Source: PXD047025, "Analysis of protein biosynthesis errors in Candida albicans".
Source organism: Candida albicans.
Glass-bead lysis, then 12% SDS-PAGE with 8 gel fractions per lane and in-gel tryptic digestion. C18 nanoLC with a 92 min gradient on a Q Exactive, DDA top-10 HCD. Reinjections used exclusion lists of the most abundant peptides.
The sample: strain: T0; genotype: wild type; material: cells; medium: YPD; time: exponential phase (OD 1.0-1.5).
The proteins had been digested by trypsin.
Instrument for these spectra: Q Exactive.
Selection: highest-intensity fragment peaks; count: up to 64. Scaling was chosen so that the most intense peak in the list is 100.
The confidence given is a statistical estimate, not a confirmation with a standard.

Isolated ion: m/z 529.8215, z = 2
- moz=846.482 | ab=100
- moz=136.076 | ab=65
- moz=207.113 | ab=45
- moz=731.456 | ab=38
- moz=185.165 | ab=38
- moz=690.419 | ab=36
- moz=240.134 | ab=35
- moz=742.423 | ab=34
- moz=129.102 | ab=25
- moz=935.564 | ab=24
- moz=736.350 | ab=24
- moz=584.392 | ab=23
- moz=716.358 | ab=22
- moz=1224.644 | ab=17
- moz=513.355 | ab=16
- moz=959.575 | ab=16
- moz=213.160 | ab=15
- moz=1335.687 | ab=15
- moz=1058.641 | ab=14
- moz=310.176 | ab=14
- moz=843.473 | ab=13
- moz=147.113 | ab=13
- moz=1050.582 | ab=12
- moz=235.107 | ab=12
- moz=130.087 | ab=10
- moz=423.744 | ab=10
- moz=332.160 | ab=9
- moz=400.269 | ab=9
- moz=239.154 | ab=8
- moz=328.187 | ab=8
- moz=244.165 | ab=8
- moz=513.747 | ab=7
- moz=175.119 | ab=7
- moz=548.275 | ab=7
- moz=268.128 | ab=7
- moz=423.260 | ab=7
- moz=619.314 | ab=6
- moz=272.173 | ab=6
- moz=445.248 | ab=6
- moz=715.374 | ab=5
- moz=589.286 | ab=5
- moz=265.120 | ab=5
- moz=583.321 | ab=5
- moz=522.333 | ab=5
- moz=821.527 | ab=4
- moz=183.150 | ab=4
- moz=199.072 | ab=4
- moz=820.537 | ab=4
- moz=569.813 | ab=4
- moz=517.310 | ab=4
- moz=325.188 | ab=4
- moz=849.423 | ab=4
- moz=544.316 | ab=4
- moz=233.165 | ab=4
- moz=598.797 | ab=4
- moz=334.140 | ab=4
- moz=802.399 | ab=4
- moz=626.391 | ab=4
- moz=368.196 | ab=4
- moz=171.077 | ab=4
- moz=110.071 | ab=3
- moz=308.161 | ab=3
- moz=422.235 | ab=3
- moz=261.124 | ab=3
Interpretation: VIDFAIKPR
Certainty: near certain
Modified residues: none; Chemical formula: C50H83N13O12; Calculated mass: 1057.6284 Da; Precursor error: +0.0 ppm; Share of listed intensity explained: 36%; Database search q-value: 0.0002; Precursor neutral mass: 1057.628 Da; Residues whose order the peaks leave open: none
Explained peaks: 175.119 y1 | 185.165 a2 | 213.160 b2 | 272.173 y2 | 310.176 b3-H2O | 328.187 b3 | 334.140 internal-DFA | 400.269 y3 | 423.744 y7²⁺ | 513.355 y4 | 584.392 y5 | 731.456 y6 | 846.482 y7 | 959.575 y8 | 1058.641 parent